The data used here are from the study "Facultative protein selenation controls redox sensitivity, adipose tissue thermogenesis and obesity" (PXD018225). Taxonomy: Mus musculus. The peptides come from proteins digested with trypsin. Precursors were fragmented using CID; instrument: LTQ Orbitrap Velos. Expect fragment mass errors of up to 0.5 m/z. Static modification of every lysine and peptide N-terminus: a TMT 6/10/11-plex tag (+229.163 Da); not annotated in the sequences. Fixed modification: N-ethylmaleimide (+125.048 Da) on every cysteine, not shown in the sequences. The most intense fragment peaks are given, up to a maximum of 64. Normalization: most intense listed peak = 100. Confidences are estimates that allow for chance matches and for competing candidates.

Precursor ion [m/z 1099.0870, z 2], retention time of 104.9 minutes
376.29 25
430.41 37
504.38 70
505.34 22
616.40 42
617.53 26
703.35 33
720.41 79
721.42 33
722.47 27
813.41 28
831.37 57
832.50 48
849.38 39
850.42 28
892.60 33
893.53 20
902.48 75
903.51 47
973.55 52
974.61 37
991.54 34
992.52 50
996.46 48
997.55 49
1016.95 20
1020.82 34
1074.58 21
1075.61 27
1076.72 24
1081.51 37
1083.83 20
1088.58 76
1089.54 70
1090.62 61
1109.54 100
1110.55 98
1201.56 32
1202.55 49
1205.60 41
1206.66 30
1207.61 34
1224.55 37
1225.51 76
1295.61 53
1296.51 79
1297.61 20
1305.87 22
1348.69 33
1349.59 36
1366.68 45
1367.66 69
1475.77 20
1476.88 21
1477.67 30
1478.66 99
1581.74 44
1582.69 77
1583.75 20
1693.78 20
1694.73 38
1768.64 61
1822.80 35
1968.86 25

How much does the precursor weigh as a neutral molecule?
Mass (neutral) 2196.159 Da, computed as (m/z − 1.00728) × 2.

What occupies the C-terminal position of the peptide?
It is lysine (K).

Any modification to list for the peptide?
Nope.

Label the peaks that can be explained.
y1 376.29
b2 430.41
y3 504.38
y3 iso1 505.34
b3 616.40
b4 703.35
y5 720.41
y5 iso1 721.42
b5-H2O 813.41
b5 831.37
y6 849.38
b6 902.48
b6 iso1 903.51
b7 973.55
b7 iso1 974.61
y7 996.46
b8 1088.58
y8 1109.54
b9 1201.56
y9 1224.55
y10 1295.61
b10 1348.69
y11 1366.68
b11 1477.67
y13 1581.74
b13 1693.78

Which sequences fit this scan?
1. SLWSQAADLFESEGAK (99%)

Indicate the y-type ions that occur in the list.
y1, y3, y5, y6, y7, y8, y9, y10, y11 and y13.

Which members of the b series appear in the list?
b2, b3, b4, b5, b6, b7, b8, b9, b10, b11 and b13.

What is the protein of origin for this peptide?
Glutamyl-tRNA(Gln) amidotransferase subunit A, mitochondrial (Qrsl1, Q9CZN8), residues 292 to 307.